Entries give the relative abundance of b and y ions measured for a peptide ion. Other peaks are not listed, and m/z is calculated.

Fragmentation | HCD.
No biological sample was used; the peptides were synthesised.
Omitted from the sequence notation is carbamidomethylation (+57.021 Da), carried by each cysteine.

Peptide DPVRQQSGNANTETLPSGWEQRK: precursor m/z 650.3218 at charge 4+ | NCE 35
147.113/9 = y1
213.087/16 = b2
298.661/3 = b5++
303.214/3 = y2
312.155/3 = b3
362.690/5 = b6++
402.212/5 = y6++
406.206/4 = b7++
431.272/13 = y3
434.717/5 = b8++
445.728/4 = y7++
468.257/8 = b4
491.739/5 = b9++
494.254/68 = y8++
527.257/9 = b10++
550.796/8 = y9++
560.315/10 = y4
596.315/8 = b5
601.320/9 = y10++
665.841/7 = y11++
716.365/10 = y12++
724.374/10 = b6
746.394/6 = y5
773.386/6 = y13++
803.416/16 = y6
811.406/4 = b7
868.427/13 = b8
890.448/19 = y7
982.470/11 = b9
987.501/100 = y8
1053.507/6 = b10
1100.585/9 = y9
1201.632/8 = y10

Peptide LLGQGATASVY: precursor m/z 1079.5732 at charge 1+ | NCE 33
182.081/7 = y1
227.175/100 = b2
281.150/16 = y2
284.197/23 = b3
412.255/56 = b4
540.314/51 = b6
641.362/46 = b7
668.325/40 = y7
712.399/53 = b8
799.431/33 = b9
853.405/11 = y9
898.499/11 = b10

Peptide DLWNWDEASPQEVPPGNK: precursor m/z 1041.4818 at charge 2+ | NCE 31
229.118/1 = b2
261.156/1 = y2
318.177/2 = y3
415.230/11 = y4
512.283/100 = y5
529.241/4 = b4
611.351/5 = y6
715.320/3 = b5
965.505/10 = y9
1030.427/1 = b8
1052.537/5 = y10
1117.458/2 = b9
1123.574/2 = y11
1252.617/2 = y12
1367.644/3 = y13
1553.723/2 = y14

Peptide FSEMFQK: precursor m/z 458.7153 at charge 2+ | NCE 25
147.113/9 = y1
235.108/30 = b2
275.171/8 = y2
364.150/6 = b3
385.181/2 = y6++
422.240/15 = y3
495.191/4 = b4
553.280/25 = y4
682.323/70 = y5
769.355/100 = y6

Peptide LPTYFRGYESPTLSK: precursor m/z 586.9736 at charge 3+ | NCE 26
147.113/4 = y1
211.144/12 = b2
234.145/6 = y2
545.329/4 = y5
632.361/4 = y6
642.833/14 = y11++
706.846/2 = b12++
724.364/35 = y12++
774.888/100 = y13++
823.415/82 = y14++

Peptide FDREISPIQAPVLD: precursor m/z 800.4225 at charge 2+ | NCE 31
247.129/33 = y2
346.197/4 = y3
419.204/2 = b3
423.211/9 = b7++
443.250/73 = y4
479.753/5 = b8++
514.287/23 = y5
543.783/25 = b9++
548.246/4 = b4
579.301/43 = b10++
627.828/20 = b11++
642.346/3 = y6
661.330/16 = b5
677.362/6 = b12++
748.362/27 = b6
845.415/1 = b7
852.483/5 = y8
939.515/3 = y9
958.499/30 = b8
1086.558/47 = b9
1157.595/100 = b10
1353.716/17 = b12

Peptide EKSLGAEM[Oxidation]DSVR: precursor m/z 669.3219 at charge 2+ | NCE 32
175.119/16 = y1
258.145/34 = b2
274.187/3 = y2
345.177/35 = b3
361.219/32 = y3
440.695/1 = y8++
458.261/9 = b4
476.246/9 = y4
497.237/3 = y9++
515.282/3 = b5
586.320/3 = b6
604.801/22 = y11++
623.282/14 = y5
715.362/1 = b7
752.324/22 = y6
823.361/23 = y7
880.383/100 = y8
977.424/3 = b9
993.467/34 = y9
1080.499/86 = y10

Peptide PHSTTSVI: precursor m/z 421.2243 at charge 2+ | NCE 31
132.102/100 = y1
231.170/12 = y2
235.119/67 = b2
322.151/14 = b3
423.199/8 = b4
524.246/6 = b5
611.278/38 = b6
710.347/9 = b7

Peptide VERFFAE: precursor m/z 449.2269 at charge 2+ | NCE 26
148.060/97 = y1
219.098/50 = y2
229.118/11 = b2
266.648/1 = b4++
340.182/10 = b5++
366.166/3 = y3
375.700/12 = b6++
385.219/11 = b3
532.288/14 = b4
669.336/28 = y5
679.356/80 = b5
750.393/100 = b6
798.378/34 = y6

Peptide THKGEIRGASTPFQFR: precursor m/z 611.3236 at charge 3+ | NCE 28
175.119/4 = y1
239.114/53 = b2
347.687/2 = y5++
367.209/5 = b3
411.733/1 = b7++
553.273/3 = b5
569.802/2 = b11++
597.314/3 = y4
640.349/20 = y11++
694.367/4 = y5
704.870/2 = y12++
733.381/56 = y13++
755.892/1 = b14++
797.428/100 = y14++
1010.505/1 = y9

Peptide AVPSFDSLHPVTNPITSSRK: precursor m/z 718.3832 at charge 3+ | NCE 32
147.113/7 = y1
171.113/21 = b2
390.246/2 = y3
394.735/18 = y7++
451.756/3 = y8++
502.280/3 = y9++
578.326/47 = y5
600.341/36 = y11++
668.870/13 = y12++
683.344/2 = b13++
691.410/8 = y6
768.928/14 = y14++
788.462/39 = y7
826.442/18 = y15++
899.976/36 = y16++
902.505/11 = y8
943.492/47 = y17++
992.018/100 = y18++
1003.553/22 = y9
1199.674/56 = y11
1336.733/2 = y12

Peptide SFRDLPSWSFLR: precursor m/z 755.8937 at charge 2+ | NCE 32
175.119/55 = y1
235.108/16 = b2
288.203/4 = y2
358.690/1 = b6++
391.209/19 = b3
435.271/5 = y3
446.737/3 = y7++
495.246/3 = b8++
506.236/50 = b4
522.303/7 = y4
538.762/5 = b9++
612.296/1 = b10++
619.320/19 = b5
638.844/10 = y10++
708.383/5 = y5
712.378/4 = y11++
795.415/8 = y6
803.405/11 = b7
892.468/100 = y7
989.484/10 = b8
1005.552/47 = y8
1076.516/14 = b9
1120.579/31 = y9
1223.584/19 = b10
1336.668/15 = b11